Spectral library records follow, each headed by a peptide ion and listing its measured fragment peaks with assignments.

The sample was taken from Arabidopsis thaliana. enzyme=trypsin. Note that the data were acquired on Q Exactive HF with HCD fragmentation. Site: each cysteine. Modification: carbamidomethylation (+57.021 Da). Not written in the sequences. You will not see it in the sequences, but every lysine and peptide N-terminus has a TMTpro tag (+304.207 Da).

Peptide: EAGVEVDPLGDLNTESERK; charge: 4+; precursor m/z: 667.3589
102.055 32 imm E
120.081 10
136.076 8
169.097 6
169.134 6
171.113 5
175.119 6
183.113 9
183.149 31
185.092 6
186.087 5
187.071 5
197.129 4
201.123 7
211.108 8
211.144 9
213.087 9
215.103 7
217.100 22
219.363 5
227.103 7
229.118 7
230.170 18
231.097 5
242.150 5
243.098 15
245.095 21
253.118 7
257.125 8
271.092 34
276.167 11
277.118 7
302.116 99
305.214 11 whole tag
312.155 5 int(VDP)
321.209 5
326.134 8
383.192 8 int(DPLG)
387.206 26
388.288 7
400.134 21
415.201 25
417.162 5
419.257 6
420.140 12
421.143 19
434.256 20 b1
451.320 100 y1
472.336 5
486.238 9
505.294 17 b2
510.182 5
518.325 10
522.357 5
528.193 9
554.334 4
554.970 6 y12+++
561.313 5
562.315 82 b3
564.404 60
584.318 6 y7++
585.215 41
631.409 6
633.388 16 a4
640.860 28 y8++
644.335 9
656.253 8
660.383 5
661.383 60 b4
677.487 22
688.431 6
693.451 7
698.372 10 y9++
726.884 66 y10++
737.397 10
748.525 6
762.430 7 a5
783.425 32 y11++
789.432 5
790.425 76 b5
805.546 16
807.562 4
817.474 13
823.453 5
831.952 60 y12++
850.483 5
889.496 11 b6
889.967 6
979.547 5
986.517 5 b7-H2O
1004.543 26
1296.676 4
1297.679 6
1298.681 7
1503.772 5
1504.813 5
1505.820 7
1506.821 8
1507.825 12
1508.826 12
Certainty: very high, 99%

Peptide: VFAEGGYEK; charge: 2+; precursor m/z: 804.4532
110.072 6
120.081 12 imm F
136.076 14 imm Y
173.150 12
175.119 9
175.156 7
178.166 5
186.124 4
214.118 4
230.171 94
232.177 21
248.194 9
301.771 4
304.212 8
304.231 5
305.214 84 whole tag
315.130 7 int(AEGG)
331.683 7
376.252 9
376.288 51 a1
388.287 23
390.304 22
403.279 5
404.283 100 b1
414.198 6
418.298 46
434.258 4
445.246 7
450.317 6
451.320 100 y1
453.237 9
475.320 6
480.765 5
489.336 16
497.759 4
499.294 9
508.343 4
522.285 6
522.358 4
523.358 6 a2
548.373 24
551.352 40 b2
562.355 8 y2-H2O
564.404 9
565.366 4
580.363 33 y2
594.394 6 a3
599.870 12
618.377 17
622.388 28 b3
662.360 4
666.414 7
702.355 4
704.432 5
723.441 7 a4
732.420 41
743.428 12 y3
751.431 33 b4
772.453 4
800.448 14 y4
808.463 9
831.490 32
857.468 37 y5
865.474 13 b6
900.428 4
930.559 15
986.528 15
1000.562 6
1001.598 10
1012.679 4
1028.539 14 b7
1029.560 4
1041.625 5
1042.612 7
1043.613 9
1044.632 6
1049.522 5
1057.570 12
1058.558 8
1129.675 5
1157.612 10
1158.642 4
1198.758 6
1204.648 22
1215.701 8
1303.718 7
1313.787 7
1328.773 5
1378.730 8
1379.767 5
1412.859 5
1434.804 5
1435.785 4
1447.764 11
1448.802 14
1449.805 16
1450.808 24
1451.812 31
1452.816 38
1483.901 6
Certainty: very high, 99%

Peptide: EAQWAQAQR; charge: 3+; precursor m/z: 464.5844
101.072 18 imm Q
102.056 3 imm E
110.072 5
112.087 3 imm R-NH3
113.072 2
115.087 3
116.071 4
120.081 1
136.076 2
142.066 1
153.066 2
154.061 2
154.098 2
155.082 4
158.092 6 y1-NH3
159.092 100 imm W
160.076 1
170.060 8
172.108 2 int(AQ-CO)
175.119 26 y1
182.093 3
183.077 6
187.087 6
199.108 2
200.103 16 int(AQ)
213.102 2
226.119 3
227.103 2
230.129 2 int(WA-CO)
230.171 8
232.177 2
242.635 3
244.130 2
248.194 1
252.098 2
258.125 2 int(WA)
268.141 3
269.125 6
270.123 4
271.141 2 int(AQA)
276.216 2
280.109 1
286.151 10 y2-NH3
298.119 2
303.178 5 y2
305.214 15 whole tag
310.151 2
311.135 3
323.225 2
328.162 2 int(QAQ)
339.178 2
340.162 4
348.257 2
357.188 6 y3-NH3
361.027 1
362.236 8
369.156 2
374.215 18 y3
376.252 3
386.182 2 int(AQW)
387.709 4
388.288 3
392.246 1
406.262 8 a1
418.299 2
420.240 1
433.251 3
433.310 1
434.257 56 b1
451.320 11
459.289 1
461.305 4
467.236 2
477.300 7 a2
484.264 5 y4-H2O
485.246 11 y4-NH3
487.284 3 b2-H2O
490.296 2
502.274 33 y4
504.289 2
505.295 37 b2
522.321 21
538.274 3
556.284 4 y5-NH3
564.405 2
573.311 40 y5
603.379 2
605.358 12 a3
619.337 2
632.352 3
633.353 45 b3
690.374 3
716.388 1
733.416 1
742.364 2 y6-NH3
759.390 17 y6
761.407 3
774.410 3
802.406 2 b4-NH3
819.432 1 b4
Certainty: very high, 99%

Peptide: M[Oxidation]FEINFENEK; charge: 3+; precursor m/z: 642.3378
101.071 10
102.055 34 imm E
103.055 4
103.829 4
104.053 34 imm M
110.072 9
120.081 100 imm F
136.076 23
155.081 6
159.091 12
175.119 10
183.076 5
185.165 6
187.071 6
197.128 5
212.102 4
213.159 3
226.082 3
228.134 4
230.170 25
232.176 5
234.123 4
242.150 7
245.076 10
247.144 3
249.123 5
272.172 3
277.118 7
281.679 3 y2-H2O++
305.214 27 whole tag
316.706 7
339.192 4 y3-NH3++
359.203 12
362.236 4
364.682 4
376.287 5
388.249 3
388.285 14
392.246 7
403.713 26 y4-NH3++
404.282 16
418.297 11
419.258 3
439.232 18
450.316 7
451.319 96 y1
452.249 20 b1
459.729 3
461.303 5
467.743 18
475.319 5
491.314 13
505.330 5
521.354 5
522.356 52
531.381 4
532.336 4
546.356 6
562.351 25 y2-H2O
564.402 5
566.343 6
572.371 7
580.361 9 y2
599.317 14 b2
603.376 5
632.400 5
633.388 15
635.350 4
636.362 4
650.415 20
660.396 6
664.361 13 b3-CH4SO
668.393 4
676.377 3
677.377 39 y3-NH3
692.352 8
694.407 12 y3
728.359 24 b3
746.432 4
749.355 3
763.498 17
777.442 5 b4-CH4SO
778.432 3
788.414 3
789.440 14
796.447 4
801.408 4
805.429 5 y4-H2O
806.420 30 y4-NH3
823.444 5 y4
841.442 6 b4
877.456 12
891.487 6 b5-CH4SO
933.474 8
934.478 87
936.435 4
955.484 8 b5
1037.524 6
1065.518 20
1164.583 4
Certainty: very high, 99%